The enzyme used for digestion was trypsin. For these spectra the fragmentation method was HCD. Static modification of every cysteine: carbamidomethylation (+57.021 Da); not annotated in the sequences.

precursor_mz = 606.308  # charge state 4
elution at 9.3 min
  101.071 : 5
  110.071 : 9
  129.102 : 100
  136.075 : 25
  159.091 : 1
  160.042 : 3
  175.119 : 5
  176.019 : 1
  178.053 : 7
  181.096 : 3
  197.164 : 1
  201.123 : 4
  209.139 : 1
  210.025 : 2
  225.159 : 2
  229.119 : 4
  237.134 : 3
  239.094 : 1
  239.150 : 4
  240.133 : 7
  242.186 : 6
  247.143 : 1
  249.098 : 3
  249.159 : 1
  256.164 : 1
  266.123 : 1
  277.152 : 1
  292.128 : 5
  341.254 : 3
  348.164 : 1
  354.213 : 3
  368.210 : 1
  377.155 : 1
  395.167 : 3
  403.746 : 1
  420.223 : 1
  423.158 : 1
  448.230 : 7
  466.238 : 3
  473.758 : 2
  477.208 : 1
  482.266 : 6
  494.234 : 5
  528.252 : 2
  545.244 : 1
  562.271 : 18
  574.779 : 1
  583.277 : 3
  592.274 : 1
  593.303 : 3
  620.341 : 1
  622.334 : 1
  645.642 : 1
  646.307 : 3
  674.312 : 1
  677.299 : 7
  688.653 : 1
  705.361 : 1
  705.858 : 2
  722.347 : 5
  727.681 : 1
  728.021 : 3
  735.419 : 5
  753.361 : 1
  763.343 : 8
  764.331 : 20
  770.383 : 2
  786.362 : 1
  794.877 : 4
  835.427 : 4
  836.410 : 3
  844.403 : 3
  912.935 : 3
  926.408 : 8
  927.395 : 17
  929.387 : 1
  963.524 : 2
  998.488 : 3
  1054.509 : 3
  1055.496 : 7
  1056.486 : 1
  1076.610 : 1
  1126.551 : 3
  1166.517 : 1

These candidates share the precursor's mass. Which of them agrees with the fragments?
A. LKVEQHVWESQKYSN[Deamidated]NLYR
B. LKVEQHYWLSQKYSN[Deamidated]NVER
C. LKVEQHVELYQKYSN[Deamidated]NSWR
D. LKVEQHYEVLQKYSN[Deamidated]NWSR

The answer is C, LKVEQHVELYQKYSN[Deamidated]NSWR. Looking at matched b and y ions, we get 10 for A, 9 for B, 22 for C and 18 for D.

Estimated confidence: secure, 98%
Peaks accounted for: Imm-Q at 101.071, Imm-H at 110.071, Imm-Y at 136.075, Imm-W at 159.091, y(1) at 175.119, internal VE-CO at 201.123, internal HV-CO at 209.139, b(2)-NH3 at 225.159, internal VE at 229.119, internal HV at 237.134, b(2) at 242.186, internal LY-CO at 249.159, internal QH at 266.123, internal LY at 277.152, internal YQ at 292.128, b(3) at 341.254, b(6)^2 at 368.210, internal EQH-H2O at 377.155, internal EQH at 395.167, internal YQK at 420.223, y(3) at 448.230, b(8)-NH3^2 at 473.758, b(8)^2 at 482.266, internal VEQH at 494.234, y(8)^2 at 528.252, y(4)-NH3 at 545.244, y(4) at 562.271, y(9)-H2O^2 at 583.277, y(9)^2 at 592.274, b(10)^2 at 620.341, y(5) at 677.299, y(17)^3 at 727.681, y(17)^3 M+1 at 728.021, b(6) at 735.419, y(6) at 764.331, y(18)^3 at 770.383, y(12)-NH3^2 at 786.362, y(12)^2 at 794.877, y(13)^2 at 844.403, y(14)^2 at 912.935, y(7) at 927.395, b(8) at 963.524, y(8) at 1055.496, b(9) at 1076.610, y(9)-NH3 at 1166.517